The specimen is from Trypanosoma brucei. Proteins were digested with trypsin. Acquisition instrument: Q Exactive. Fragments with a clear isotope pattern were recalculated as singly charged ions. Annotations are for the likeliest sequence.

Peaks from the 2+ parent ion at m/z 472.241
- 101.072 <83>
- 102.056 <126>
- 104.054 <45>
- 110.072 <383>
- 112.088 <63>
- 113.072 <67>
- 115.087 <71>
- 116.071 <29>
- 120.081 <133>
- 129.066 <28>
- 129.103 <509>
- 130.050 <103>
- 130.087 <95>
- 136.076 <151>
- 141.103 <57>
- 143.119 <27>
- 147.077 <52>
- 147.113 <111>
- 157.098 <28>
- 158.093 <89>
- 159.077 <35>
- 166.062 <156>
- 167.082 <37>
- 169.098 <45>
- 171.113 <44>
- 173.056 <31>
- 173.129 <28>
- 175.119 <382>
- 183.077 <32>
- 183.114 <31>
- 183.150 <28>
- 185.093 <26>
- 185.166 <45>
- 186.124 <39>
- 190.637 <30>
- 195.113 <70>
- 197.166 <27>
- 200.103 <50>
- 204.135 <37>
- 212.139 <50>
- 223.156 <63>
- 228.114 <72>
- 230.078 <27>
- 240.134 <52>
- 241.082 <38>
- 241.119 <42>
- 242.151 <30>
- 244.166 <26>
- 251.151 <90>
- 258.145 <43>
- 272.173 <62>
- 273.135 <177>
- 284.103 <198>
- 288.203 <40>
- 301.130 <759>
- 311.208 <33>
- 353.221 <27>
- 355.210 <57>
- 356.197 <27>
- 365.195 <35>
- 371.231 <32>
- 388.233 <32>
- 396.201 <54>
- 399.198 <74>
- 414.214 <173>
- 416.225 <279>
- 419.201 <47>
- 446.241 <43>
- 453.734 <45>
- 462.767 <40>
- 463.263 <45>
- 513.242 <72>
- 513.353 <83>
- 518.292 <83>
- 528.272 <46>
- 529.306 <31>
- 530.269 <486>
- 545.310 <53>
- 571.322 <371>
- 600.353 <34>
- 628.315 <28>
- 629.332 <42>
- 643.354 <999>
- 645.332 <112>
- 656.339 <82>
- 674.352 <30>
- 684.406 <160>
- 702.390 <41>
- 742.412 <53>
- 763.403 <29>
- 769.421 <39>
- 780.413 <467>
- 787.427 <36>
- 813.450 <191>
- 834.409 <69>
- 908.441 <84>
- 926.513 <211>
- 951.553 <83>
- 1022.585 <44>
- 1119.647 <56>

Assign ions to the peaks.
mz,ion
175.12,y1
416.23,y4
530.27,y5
643.35,y6
780.41,y7
301.13,b2
414.21,b3
158.09,y1-NH3
399.20,y4-NH3
200.10,y4-NH3^2+
513.24,y5-NH3
396.20,b3-H2O
273.14,a2
157.10,int. PS-CO
167.08,int. PS-H2O
185.09,int. PS
223.16,int. HL-CO
251.15,int. HL
365.20,int. HLN
110.07,immonium H
112.09,immonium R-NH3
136.08,immonium Y

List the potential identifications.
1. YHLNPSGR (high, 99%)